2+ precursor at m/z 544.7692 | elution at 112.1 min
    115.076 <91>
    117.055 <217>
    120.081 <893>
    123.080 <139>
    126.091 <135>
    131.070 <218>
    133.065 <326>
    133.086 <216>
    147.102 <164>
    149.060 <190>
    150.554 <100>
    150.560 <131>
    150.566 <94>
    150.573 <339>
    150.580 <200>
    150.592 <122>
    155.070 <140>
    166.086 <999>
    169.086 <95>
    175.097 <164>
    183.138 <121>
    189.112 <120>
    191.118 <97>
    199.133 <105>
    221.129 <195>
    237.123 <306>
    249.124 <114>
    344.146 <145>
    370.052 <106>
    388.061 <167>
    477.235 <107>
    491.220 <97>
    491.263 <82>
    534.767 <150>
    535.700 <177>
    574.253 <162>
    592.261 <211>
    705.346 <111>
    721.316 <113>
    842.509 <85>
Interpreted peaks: 166.09 y1; 120.08 immonium F; 237.12 y2; 592.26 b5; 221.13 a2; 574.25 b5-H2O; 344.15 int(IDD); 249.12 b2; 705.35 b6; 477.24 b4
Ranking:
1. TFIDDLFAF | near certain
Elemental formula: C54H73N9O15; Calculated monoisotopic mass: 1087.5226 Da; Mass error: +1.1 ppm; Intensity explained: 42%; Cleavages seen: 6 of 8; Organism: Homo sapiens; Observed mass: 1087.524 Da; Order taken from the database: T1-F2, I3-D4

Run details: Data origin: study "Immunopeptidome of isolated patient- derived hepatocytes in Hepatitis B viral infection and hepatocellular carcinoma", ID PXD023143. In terms of species, the sample is from Homo sapiens. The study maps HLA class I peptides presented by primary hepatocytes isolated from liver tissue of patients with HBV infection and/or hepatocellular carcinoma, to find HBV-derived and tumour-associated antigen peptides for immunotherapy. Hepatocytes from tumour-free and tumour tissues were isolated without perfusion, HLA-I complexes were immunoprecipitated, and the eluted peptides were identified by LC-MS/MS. Sample conditions: extract: HLA-I bound peptides (immunoprecipitation). Sample preparation did not include digestion with a protease. Instrument: Orbitrap Fusion Lumos; fragmentation: HCD.